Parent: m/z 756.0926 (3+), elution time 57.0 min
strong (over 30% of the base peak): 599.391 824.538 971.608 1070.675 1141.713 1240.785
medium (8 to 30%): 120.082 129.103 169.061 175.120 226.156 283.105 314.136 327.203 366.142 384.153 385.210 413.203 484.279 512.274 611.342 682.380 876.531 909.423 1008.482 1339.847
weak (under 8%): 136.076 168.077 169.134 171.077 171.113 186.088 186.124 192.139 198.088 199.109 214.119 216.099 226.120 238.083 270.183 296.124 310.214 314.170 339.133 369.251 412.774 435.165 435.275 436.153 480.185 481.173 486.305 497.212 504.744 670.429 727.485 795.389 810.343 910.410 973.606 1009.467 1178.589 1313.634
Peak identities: imm(F) at 120.082, b2-H2O at 168.077, b2-NH3 at 169.061, int. VA at 171.113, y1 at 175.120, b2 at 186.088, y3-H2O(2+) at 186.124, int. NT-H2O at 198.088, int. PT at 199.109, int. NT at 216.099, int. PK at 226.156, int. VVA at 270.183, b3-NH3 at 283.105, int. PTD-H2O at 296.124, int. PTD at 314.136, int. DVV at 314.170, int. VVVA at 369.251, b4-NH3 at 384.153, y7(2+) at 412.774, int. PTDV at 413.203, y8(2+) at 486.305, b5-H2O at 497.212, int. PTDVV at 512.274, y5 at 599.391, int. PTDVVV at 611.342, y12(2+) at 670.429, y6 at 727.485, b8-H2O at 810.343, y7 at 824.538, y16(2+) at 876.531, y8 at 971.608, b10-H2O at 1008.482, b10-NH3 at 1009.467, y9 at 1070.675, y10 at 1141.713, b12-H2O at 1178.589, y11 at 1240.785, y12 at 1339.847
Top hit: QGNTNPTDVVVAVFPKPLITR [near certain, 99%]
Mods: none
Calculated monoisotopic mass: 2265.2481 Da
Mass error: +3.5 ppm
Intensity explained: 77%
Bond coverage: 11 of 20
Protein: Neuropilin-1 (NRP1, O14786)
Location: 382-402
Organism: Homo sapiens
Order taken from the database: Q1-G2, N3-N5, P6-V9, P17-T20

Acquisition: Species sampled: Homo sapiens. Acquired with HCD fragmentation.